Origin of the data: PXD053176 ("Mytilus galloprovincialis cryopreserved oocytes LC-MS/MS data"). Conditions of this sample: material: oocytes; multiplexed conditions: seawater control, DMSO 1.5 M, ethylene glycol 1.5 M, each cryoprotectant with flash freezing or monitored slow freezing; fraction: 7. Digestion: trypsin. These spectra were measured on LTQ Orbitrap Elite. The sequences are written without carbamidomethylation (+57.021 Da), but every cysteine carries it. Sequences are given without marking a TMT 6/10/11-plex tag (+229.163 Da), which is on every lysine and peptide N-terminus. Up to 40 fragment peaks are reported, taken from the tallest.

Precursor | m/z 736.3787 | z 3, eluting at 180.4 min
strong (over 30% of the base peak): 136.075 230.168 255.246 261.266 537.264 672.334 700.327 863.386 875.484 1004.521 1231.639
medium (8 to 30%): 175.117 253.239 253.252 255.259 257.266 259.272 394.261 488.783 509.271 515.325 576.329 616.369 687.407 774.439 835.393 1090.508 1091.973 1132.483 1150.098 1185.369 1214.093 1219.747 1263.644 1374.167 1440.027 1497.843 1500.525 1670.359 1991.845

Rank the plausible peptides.
FCYYIGGLETSATNILR
Probability: 99%

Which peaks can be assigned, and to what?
{"immonium Y": 136.075, "y1+": 175.117, "intact tag": 230.168, "a2+": 509.271, "y4+": 515.325, "b2+": 537.264, "y5+": 616.369, "a3+": 672.334, "y6+": 687.407, "b3+": 700.327, "y7+": 774.439, "a4+": 835.393, "b4+": 863.386, "y8+": 875.484, "y9+": 1004.521, "b7+": 1090.508, "y12+": 1231.639}

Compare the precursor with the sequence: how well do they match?
The theoretical m/z is 736.3838, which gives an error of -6.9 ppm.

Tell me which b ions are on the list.
b2, b3, b4 and b7.

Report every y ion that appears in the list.
y1, y4, y5, y6, y7, y8, y9 and y12.